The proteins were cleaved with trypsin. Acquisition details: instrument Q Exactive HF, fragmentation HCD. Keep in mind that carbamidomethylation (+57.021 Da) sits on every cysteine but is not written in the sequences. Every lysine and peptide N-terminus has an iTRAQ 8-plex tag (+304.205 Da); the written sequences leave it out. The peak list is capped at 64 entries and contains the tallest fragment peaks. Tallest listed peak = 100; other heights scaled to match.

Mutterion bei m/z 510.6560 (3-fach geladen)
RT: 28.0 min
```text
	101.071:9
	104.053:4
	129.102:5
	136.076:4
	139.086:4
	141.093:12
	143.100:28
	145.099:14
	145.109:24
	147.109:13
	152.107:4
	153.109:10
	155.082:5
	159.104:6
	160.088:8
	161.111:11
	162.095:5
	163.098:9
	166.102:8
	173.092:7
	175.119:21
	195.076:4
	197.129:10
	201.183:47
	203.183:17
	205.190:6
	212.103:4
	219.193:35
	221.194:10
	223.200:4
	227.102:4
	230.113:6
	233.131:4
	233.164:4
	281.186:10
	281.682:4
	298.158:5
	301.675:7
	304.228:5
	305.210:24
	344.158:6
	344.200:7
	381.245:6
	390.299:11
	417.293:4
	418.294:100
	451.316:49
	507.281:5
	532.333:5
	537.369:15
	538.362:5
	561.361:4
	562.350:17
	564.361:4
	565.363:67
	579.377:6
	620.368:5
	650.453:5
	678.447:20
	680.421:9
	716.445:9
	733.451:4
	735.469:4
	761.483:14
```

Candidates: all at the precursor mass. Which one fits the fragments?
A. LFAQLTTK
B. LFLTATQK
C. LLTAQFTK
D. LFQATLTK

The answer is B, LFLTATQK. Matched fragment ions of the b and y series: 3 for A, 6 for B, 2 for C and 3 for D.

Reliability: 0.99
Fragment assignments:
y1 +K: 451.316
y2 +Q: 579.377
y3 +T: 680.421
b1 +L: 418.294
b2 +F: 565.363
b3 +L: 678.447
y2-H2O: 561.361
y2-NH3: 562.350
y4-H2O: 733.451
b4-H2O: 761.483
a1: 390.299
a2: 537.369
a3: 650.453
internal TA-H2O: 155.082
internal TA: 173.092
internal TQ-H2O: 212.103
internal TQ: 230.113
imm Q: 101.071
cleaved tag: 305.210